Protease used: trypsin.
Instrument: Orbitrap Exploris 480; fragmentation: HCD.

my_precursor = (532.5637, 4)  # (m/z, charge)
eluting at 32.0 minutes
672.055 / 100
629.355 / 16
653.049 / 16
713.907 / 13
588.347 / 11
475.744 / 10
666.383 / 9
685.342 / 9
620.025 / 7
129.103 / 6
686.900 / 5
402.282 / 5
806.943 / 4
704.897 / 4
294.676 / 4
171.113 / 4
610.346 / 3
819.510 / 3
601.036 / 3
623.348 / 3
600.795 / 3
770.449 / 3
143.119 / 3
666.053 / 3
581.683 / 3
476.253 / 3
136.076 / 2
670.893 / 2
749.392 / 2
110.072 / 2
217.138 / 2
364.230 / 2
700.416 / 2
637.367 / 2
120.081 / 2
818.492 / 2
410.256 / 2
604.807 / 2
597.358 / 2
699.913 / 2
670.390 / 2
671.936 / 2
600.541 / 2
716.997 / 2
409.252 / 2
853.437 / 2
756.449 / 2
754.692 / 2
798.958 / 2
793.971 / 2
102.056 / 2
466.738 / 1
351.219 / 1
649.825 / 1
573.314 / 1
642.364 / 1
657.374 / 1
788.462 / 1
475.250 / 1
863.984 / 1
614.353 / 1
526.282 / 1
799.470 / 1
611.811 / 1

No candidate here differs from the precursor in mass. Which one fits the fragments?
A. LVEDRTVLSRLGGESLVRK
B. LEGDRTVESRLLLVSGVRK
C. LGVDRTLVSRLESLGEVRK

Answer: C
Matched ions (b and y): 5 for A, 2 for B and 18 for C.

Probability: 99%
Ion assignments: 102.056 immonium E | 129.103 y1-H2O | 143.119 a2 | 171.113 b2 | 294.676 y5(2+) | 351.219 y6(2+) | 402.282 y3 | 581.683 y15(3+) | 588.347 y5 | 597.358 b11-NH3(2+) | 620.025 y16(3+) | 637.367 y11(2+) | 642.364 b6 | 653.049 y17(3+) | 670.390 b12(2+) | 670.893 b12(2+) 13C | 672.055 y18(3+) | 686.900 y12(2+) | 704.897 b13-H2O(2+) | 713.907 b13(2+) | 770.449 b14(2+) | 788.462 y7 | 793.971 y14(2+) | 798.958 b15(2+)